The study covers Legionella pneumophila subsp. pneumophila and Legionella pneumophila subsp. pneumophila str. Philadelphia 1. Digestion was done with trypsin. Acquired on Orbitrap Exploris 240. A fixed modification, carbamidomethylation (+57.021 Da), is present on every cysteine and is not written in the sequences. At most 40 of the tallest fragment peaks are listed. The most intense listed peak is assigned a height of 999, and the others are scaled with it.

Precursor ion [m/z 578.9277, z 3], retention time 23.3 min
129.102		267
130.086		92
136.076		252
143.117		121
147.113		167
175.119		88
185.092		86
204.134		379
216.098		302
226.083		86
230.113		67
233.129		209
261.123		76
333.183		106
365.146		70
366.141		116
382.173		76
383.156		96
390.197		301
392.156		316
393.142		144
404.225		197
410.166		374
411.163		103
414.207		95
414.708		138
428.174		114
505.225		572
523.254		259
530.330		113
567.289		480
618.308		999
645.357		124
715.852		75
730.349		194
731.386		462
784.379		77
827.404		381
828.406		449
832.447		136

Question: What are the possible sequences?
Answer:
1) SQYETQGNPYYASAR (99%)

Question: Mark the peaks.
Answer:
175.12	y1 +R
404.23	y4 +ASA
567.29	y5 +Y
730.35	y6 +Y
827.40	y7 +P
414.21	y7++
216.10	b2 +SQ
230.11	int ASA
136.08	Y immonium

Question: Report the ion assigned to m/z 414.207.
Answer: It is y7++ at m/z 414.207: the last 7 residues (PYYASAR), charge 2+.

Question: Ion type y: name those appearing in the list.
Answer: y1, y4, y5, y6 and y7.